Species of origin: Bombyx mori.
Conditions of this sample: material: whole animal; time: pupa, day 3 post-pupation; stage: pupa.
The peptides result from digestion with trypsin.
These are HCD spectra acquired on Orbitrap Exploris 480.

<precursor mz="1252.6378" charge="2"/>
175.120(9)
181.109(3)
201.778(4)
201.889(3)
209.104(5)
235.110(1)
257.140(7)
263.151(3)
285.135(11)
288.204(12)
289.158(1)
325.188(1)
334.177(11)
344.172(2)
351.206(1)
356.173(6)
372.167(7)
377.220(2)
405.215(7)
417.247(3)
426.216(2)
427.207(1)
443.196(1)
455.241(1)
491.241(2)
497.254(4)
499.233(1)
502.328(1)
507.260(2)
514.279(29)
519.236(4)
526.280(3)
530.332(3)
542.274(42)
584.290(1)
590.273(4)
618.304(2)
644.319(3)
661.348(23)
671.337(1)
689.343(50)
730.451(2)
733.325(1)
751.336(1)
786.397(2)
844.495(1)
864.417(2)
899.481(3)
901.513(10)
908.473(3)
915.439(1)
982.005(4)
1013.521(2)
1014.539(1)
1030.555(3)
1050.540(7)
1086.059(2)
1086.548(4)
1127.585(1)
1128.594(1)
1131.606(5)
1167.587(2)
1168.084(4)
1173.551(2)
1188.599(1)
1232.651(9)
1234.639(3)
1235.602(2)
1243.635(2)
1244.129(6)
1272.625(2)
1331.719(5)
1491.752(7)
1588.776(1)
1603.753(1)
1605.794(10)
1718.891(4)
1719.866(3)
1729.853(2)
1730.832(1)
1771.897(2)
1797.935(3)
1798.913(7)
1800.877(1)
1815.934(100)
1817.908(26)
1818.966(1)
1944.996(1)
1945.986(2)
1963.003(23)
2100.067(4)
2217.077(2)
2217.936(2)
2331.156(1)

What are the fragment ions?
175.120  y1
288.204  y2
417.247  y3
530.332  y4
730.451  y6
844.495  y7
901.513  y8
1030.555  y9
1131.606  y10
1232.651  y11
1331.719  y12
1491.752  y13
1605.794  y14
1718.891  y15
1815.934  y16
908.473  y16^2+
1963.003  y17
982.005  y17^2+
2100.067  y18
1050.540  y18^2+
1086.059  y19^2+
1167.587  y20^2+
334.177  b3
405.215  b4
542.274  b5
689.343  b6
786.397  b7
899.481  b8
1013.521  b9
1173.551  b10
1272.625  b11
1603.753  b14
2217.077  b20
1588.776  y14-NH3
1797.935  y16-H2O
1798.913  y16-NH3
1944.996  y17-H2O
1945.986  y17-NH3
671.337  b6-H2O
377.220  a4
514.279  a5
661.348  a6
1243.635  precursor-H2O^2+
1244.129  precursor-NH3^2+
181.109  AH-CO internal
209.104  AH internal
235.110  YA internal
257.140  HF-CO internal
285.135  HF internal
325.188  PIN internal
356.173  AHF internal
372.167  YAH internal
519.236  YAHF internal
584.290  PINC[Carbamidomethyl]V internal
1168.084  y20^2+ isotope

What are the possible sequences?
AVYAHFPINC[Carbamidomethyl]VTTEGNSIIEIR
Confidence: 99%

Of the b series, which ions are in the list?
b3, b4, b5, b6, b7, b8, b9, b10, b11, b14 and b20.

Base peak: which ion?
You are looking at y16 at m/z 1815.934, which corresponds to the last 16 residues (PINCVTTEGNSIIEIR), charge 1+.

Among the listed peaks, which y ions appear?
y1, y2, y3, y4, y6, y7, y8, y9, y10, y11, y12, y13, y14, y15, y16, y17, y18, y19 and y20.

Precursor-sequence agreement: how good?
Calculation gives m/z 1252.6337, hence an error of +3.2 ppm.